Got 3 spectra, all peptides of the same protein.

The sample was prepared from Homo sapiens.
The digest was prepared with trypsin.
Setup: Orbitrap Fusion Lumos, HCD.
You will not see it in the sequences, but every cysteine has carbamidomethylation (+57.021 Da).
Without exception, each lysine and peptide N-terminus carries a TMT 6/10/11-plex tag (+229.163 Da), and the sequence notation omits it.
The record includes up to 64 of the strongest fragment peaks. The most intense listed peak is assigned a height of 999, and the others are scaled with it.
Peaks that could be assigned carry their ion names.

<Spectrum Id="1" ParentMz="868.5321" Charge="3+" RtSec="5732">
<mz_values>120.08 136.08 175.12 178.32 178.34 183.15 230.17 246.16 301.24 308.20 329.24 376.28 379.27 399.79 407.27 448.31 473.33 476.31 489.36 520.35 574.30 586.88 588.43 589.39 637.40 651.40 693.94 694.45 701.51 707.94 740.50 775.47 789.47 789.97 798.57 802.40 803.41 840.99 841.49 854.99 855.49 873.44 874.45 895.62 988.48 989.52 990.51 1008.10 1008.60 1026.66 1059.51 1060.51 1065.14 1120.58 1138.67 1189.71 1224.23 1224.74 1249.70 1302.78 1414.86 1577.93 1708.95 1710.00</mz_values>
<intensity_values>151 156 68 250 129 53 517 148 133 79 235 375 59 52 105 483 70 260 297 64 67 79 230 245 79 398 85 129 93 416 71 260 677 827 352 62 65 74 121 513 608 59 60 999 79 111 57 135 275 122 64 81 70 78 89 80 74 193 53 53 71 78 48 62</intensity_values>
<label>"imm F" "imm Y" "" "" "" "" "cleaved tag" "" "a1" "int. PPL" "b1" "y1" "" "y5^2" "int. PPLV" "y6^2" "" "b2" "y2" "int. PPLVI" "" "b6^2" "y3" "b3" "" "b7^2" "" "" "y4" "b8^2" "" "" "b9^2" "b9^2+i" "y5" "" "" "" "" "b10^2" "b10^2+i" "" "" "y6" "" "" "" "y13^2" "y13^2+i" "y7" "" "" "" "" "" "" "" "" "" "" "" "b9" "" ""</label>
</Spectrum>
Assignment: VFLPKEELYMPPLVIK
Confidence: almost certain

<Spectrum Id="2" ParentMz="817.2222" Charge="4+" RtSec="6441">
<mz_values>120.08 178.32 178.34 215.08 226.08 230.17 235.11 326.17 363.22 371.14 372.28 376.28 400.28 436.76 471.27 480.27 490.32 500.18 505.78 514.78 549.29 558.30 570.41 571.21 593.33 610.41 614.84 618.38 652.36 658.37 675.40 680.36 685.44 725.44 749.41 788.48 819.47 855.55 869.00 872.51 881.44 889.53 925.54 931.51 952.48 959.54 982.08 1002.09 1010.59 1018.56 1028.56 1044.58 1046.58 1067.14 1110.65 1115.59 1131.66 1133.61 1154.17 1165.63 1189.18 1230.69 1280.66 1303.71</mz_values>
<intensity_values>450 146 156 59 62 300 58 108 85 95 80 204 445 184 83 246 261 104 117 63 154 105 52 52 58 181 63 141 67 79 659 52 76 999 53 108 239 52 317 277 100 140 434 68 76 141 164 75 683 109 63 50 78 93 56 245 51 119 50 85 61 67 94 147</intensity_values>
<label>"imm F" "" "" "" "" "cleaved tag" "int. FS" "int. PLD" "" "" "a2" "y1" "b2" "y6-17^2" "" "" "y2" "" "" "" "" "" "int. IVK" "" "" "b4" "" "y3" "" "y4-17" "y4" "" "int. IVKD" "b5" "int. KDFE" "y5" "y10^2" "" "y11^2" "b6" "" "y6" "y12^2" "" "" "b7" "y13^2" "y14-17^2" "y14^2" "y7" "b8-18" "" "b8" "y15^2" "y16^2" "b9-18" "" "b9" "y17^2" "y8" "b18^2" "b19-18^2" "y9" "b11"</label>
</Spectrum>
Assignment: GIPLDFSSSLGIIVKDFETIGQNK
Confidence: almost certain

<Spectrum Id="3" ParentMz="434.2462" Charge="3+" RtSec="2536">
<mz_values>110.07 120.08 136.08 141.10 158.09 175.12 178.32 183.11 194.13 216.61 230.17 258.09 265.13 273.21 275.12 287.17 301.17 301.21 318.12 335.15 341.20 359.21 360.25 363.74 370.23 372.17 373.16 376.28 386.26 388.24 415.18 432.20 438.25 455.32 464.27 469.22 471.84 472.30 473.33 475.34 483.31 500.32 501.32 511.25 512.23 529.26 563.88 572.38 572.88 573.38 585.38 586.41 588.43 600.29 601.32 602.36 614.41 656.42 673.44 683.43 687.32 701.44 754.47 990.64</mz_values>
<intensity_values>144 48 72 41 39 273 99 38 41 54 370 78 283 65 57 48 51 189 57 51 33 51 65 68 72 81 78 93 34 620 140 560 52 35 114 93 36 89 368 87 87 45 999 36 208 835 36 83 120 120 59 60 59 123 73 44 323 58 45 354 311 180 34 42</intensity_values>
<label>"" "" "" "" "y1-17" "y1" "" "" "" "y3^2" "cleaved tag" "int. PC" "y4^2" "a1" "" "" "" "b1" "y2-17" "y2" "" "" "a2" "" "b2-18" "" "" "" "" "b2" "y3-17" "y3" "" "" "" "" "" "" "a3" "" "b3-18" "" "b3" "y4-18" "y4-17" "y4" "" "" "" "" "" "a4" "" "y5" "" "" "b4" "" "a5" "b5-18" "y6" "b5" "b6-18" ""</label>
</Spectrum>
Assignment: ASLLSAPPCR
Confidence: almost certain

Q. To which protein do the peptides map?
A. Myoferlin (MYOF, Q9NZM1).